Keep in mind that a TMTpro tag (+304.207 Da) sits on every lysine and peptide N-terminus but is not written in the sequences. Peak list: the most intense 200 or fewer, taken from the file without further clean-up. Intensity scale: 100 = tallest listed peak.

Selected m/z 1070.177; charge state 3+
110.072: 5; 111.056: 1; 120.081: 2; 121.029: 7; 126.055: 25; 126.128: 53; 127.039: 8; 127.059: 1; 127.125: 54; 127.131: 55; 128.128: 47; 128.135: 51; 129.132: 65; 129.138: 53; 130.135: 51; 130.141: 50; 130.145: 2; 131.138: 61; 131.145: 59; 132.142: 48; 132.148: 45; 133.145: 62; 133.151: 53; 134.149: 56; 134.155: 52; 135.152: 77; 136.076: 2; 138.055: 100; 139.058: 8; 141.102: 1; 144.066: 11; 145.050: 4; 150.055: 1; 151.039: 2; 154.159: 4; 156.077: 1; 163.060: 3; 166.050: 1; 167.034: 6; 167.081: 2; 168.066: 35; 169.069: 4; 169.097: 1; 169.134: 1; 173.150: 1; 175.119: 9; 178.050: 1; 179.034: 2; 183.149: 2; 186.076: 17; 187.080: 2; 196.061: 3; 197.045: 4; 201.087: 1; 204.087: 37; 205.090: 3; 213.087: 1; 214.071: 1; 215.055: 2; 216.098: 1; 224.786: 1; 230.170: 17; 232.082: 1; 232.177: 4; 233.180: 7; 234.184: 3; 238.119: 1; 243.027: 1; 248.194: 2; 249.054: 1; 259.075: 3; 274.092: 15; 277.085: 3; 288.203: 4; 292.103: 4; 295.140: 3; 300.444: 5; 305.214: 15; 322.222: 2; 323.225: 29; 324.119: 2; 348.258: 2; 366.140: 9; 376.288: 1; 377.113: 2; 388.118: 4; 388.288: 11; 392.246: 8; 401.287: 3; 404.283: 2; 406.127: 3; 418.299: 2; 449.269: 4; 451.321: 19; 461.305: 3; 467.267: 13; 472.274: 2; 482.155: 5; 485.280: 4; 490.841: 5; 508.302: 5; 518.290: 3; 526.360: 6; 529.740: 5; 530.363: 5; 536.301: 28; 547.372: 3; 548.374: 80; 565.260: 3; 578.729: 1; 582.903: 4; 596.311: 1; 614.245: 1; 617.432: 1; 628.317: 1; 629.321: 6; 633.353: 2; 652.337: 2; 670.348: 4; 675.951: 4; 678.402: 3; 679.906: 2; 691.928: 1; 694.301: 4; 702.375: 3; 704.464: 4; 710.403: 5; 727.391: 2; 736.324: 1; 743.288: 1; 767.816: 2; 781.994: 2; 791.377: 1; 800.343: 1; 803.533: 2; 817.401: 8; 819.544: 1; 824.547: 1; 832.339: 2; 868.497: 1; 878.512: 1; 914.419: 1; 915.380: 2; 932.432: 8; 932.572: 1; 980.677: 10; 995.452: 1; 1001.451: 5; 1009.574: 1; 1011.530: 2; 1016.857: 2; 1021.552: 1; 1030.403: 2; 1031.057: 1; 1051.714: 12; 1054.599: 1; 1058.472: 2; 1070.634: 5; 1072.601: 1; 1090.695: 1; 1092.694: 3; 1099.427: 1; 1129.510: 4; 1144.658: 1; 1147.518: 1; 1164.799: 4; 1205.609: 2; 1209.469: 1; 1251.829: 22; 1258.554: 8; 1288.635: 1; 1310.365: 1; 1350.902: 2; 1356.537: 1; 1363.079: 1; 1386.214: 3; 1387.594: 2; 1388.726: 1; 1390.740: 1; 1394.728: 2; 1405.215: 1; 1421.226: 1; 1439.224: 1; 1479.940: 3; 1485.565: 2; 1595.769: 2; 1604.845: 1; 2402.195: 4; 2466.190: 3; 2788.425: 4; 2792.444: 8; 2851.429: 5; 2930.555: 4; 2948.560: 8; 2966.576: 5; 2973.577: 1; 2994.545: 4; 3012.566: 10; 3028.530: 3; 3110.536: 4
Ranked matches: {"SGSPS(ph)DNS(ph)GAEEM(ox)EVSLAKPK": 0.98}
Mods: phosphorylation on S5, phosphorylation on S8 and oxidation on M13
Calculated monoisotopic mass: 3207.5229 Da
Intensity explained: 64%
Bond coverage: 14 of 20
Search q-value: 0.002
Observed mass: 3207.509 Da
Order taken from the database: S5-D6, N7-E11, E12-M13
What each peak is:
- 451.321: y1
- 548.374: y2
- 980.677: y3
- 490.841: y3^2
- 1051.714: y4
- 526.360: y4^2
- 1164.799: y5
- 582.903: y5^2
- 1251.829: y6
- 1350.902: y7
- 675.951: y7^2
- 1479.940: y8
- 878.512: y10^2
- 392.246: b1
- 449.269: b2
- 536.301: b3
- 633.353: b4
- 915.380: b6
- 530.363: y2-H2O
- 518.290: b3-H2O
- 702.375: b5-H3PO4
- 817.401: b6-H3PO4
- 508.302: a3
- 388.118: internal EEM(ox)-H2O
- 406.127: internal EEM(ox)
- 617.432: internal LAK
- 704.464: internal SLAK
- 305.214: intact tag
- 126.128: reporter
- 127.125: reporter
- 127.131: reporter
- 128.128: reporter
- 128.135: reporter
- 129.132: reporter
- 129.138: reporter
- 130.135: reporter
- 130.141: reporter
- 130.145: reporter
- 131.138: reporter
- 131.145: reporter
- 132.142: reporter
- 132.148: reporter
- 133.145: reporter
- 133.151: reporter
- 134.149: reporter
- 134.155: reporter
- 135.152: reporter

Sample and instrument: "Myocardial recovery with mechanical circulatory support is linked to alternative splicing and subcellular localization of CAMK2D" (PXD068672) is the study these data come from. Taxonomy: Homo sapiens. The sample: material: left ventricular myocardium. Enzyme used for proteolysis: trypsin. Instrument for these spectra: Q Exactive HF-X. Fragment m/z values are singly charged equivalents where a charge could be assigned, and as recorded otherwise.